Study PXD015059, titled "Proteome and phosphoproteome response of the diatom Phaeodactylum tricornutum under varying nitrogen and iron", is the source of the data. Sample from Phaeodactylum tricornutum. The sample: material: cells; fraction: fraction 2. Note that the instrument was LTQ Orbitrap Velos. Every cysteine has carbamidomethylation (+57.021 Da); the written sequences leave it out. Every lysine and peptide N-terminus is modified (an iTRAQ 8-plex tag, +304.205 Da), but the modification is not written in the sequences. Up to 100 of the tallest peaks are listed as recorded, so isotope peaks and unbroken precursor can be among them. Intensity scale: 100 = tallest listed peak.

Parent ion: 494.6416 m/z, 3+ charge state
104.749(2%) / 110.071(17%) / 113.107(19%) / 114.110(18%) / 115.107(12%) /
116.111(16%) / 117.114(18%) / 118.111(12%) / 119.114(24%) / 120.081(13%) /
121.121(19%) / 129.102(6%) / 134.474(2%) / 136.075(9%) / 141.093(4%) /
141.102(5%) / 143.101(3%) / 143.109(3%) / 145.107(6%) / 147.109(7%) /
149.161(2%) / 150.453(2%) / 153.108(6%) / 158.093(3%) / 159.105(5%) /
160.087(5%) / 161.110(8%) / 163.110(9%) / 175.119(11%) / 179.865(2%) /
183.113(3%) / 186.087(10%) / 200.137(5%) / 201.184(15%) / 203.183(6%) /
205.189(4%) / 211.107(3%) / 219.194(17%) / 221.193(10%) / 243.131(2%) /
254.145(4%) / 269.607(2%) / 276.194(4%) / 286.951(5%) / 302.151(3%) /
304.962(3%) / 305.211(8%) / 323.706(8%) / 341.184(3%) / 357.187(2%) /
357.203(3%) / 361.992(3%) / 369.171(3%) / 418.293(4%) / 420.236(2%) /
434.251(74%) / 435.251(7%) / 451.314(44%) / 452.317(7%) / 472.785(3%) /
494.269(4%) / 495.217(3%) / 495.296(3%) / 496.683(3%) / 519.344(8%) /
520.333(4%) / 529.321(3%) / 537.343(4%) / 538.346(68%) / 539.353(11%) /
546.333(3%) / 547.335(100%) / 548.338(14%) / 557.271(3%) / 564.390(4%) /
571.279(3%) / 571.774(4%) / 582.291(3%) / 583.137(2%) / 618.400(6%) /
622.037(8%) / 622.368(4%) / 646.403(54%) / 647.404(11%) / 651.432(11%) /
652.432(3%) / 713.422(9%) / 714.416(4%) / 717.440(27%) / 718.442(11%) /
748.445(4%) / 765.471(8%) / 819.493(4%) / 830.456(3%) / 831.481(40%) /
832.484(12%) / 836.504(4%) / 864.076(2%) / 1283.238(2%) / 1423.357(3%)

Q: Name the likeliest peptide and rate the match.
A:
1) EIVANLSK | 99%

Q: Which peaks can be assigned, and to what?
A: 451.31 (y(1)+), 538.35 (y(2)+), 651.43 (y(3)+), 765.47 (y(4)+), 836.50 (y(5)+), 434.25 (b(1)+), 547.34 (b(2)+), 646.40 (b(3)+), 717.44 (b(4)+), 831.48 (b(5)+), 520.33 (y(2)-H2O+), 748.45 (y(4)-NH3+), 529.32 (b(2)-H2O+), 519.34 (a(2)+), 158.09 (AN-CO internal), 186.09 (AN internal), 305.21 (intact tag), 113.11 (tag reporter), 114.11 (tag reporter), 115.11 (tag reporter), 116.11 (tag reporter), 117.11 (tag reporter), 118.11 (tag reporter), 119.11 (tag reporter), 121.12 (tag reporter), 435.25 (b(1)+ isotope), 452.32 (y(1)+ isotope), 539.35 (y(2)+ isotope), 548.34 (b(2)+ isotope), 647.40 (b(3)+ isotope), 652.43 (y(3)+ isotope), 718.44 (b(4)+ isotope), 832.48 (b(5)+ isotope)

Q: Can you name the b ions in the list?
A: b1, b2, b3, b4 and b5.

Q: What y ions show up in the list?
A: y1, y2, y3, y4 and y5.